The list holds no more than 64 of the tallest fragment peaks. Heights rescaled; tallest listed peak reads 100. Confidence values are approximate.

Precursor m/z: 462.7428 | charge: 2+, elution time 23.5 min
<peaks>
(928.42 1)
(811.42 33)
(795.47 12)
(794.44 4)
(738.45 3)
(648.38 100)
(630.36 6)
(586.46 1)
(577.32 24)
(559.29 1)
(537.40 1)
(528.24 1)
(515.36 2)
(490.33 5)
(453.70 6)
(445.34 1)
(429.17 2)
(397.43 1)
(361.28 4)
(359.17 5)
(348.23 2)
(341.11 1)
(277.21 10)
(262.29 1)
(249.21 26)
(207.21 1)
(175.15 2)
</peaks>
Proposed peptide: LYASEVSR 0.99
Modified residues: none
Formula: C40H65N11O14
Monoisotopic mass: 923.4712 Da
Precursor error: -0.2 ppm
Explained intensity: 86%
Cleavages seen: 6 of 7
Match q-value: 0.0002
Labelled peaks:
<peaks>
(928.42 1) [?]
(811.42 33) [y7]
(795.47 12) [?]
(794.44 4) [y7-NH3]
(738.45 3) [?]
(648.38 100) [y6]
(630.36 6) [y6-H2O]
(586.46 1) [?]
(577.32 24) [y5]
(559.29 1) [y5-H2O]
(537.40 1) [?]
(528.24 1) [?]
(515.36 2) [?]
(490.33 5) [y4]
(453.70 6) [precursor-H2O++]
(445.34 1) [?]
(429.17 2) [?]
(397.43 1) [?]
(361.28 4) [y3]
(359.17 5) [?]
(348.23 2) [b3]
(341.11 1) [?]
(277.21 10) [b2]
(262.29 1) [?]
(249.21 26) [a2]
(207.21 1) [?]
(175.15 2) [y1]
</peaks>

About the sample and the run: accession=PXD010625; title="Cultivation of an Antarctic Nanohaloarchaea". Sample details: run type: fraction series; organism: Candidatus Nanohaloarchaeum antarcticus with Halorubrum lacusprofundi (enrichment co-culture); material: cells (whole cell protein extract); extract: SDS-PAGE gel slice, in-gel trypsin digest; fraction: gel slice 52-95 kDa. Digested with trypsin. The instrument was Orbitrap Fusion Lumos. Fragment tolerance: 0.5 m/z.